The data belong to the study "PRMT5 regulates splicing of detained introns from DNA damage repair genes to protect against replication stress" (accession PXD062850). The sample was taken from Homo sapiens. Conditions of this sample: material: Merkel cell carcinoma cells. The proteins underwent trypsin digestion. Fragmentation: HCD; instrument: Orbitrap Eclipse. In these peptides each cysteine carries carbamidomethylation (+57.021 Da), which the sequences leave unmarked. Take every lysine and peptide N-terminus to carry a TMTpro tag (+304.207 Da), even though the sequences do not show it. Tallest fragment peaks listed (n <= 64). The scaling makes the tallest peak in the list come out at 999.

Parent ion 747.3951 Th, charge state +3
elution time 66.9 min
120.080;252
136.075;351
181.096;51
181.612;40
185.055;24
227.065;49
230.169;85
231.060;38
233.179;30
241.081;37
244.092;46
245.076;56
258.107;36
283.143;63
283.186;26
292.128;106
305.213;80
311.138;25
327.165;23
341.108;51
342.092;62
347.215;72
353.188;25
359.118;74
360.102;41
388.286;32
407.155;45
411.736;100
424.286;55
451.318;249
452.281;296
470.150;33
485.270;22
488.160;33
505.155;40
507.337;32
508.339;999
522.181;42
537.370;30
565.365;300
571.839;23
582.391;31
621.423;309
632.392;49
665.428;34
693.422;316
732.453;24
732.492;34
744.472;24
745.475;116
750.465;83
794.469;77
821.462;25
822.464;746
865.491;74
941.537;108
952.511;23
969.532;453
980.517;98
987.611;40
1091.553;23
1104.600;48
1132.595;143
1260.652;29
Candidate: FLQEFYQDDELGK - 99%
Mods: only the fixed ones
Formula: C91[13C]14H156N18[15N]4O31
Bond coverage: 12 of 12
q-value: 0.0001
Residues whose order the peaks leave open: none
Peak identities:
120.080;252 immonium F
136.075;351 immonium Y
181.096;51 ?
181.612;40 ?
185.055;24 ?
227.065;49 int(DE-H2O)
230.169;85 ?
231.060;38 int(DD)
233.179;30 ?
241.081;37 ?
244.092;46 int(QD)
245.076;56 int(DE)
258.107;36 int(QE)
283.143;63 int(FY-CO)
283.186;26 ?
292.128;106 int(YQ)
305.213;80 tag ion
311.138;25 int(FY)
327.165;23 ?
341.108;51 ?
342.092;62 int(DDE-H2O)
347.215;72 ?
353.188;25 ?
359.118;74 int(QDD)
360.102;41 int(DDE)
388.286;32 ?
407.155;45 int(YQD)
411.736;100 ?
424.286;55 a1
451.318;249 y1
452.281;296 b1
470.150;33 ?
485.270;22 ?
488.160;33 int(QDDE)
505.155;40 ?
507.337;32 ?
508.339;999 y2
522.181;42 int(YQDD)
537.370;30 a2
565.365;300 b2
571.839;23 ?
582.391;31 ?
621.423;309 y3
632.392;49 ?
665.428;34 a3
693.422;316 b3
732.453;24 y4-H2O
732.492;34 ?
744.472;24 ?
745.475;116 ?
750.465;83 y4
794.469;77 a4
821.462;25 ?
822.464;746 b4
865.491;74 y5
941.537;108 a5
952.511;23 b5-NH3
969.532;453 b5
980.517;98 y6
987.611;40 ?
1091.553;23 y7-NH3
1104.600;48 a6
1132.595;143 b6
1260.652;29 b7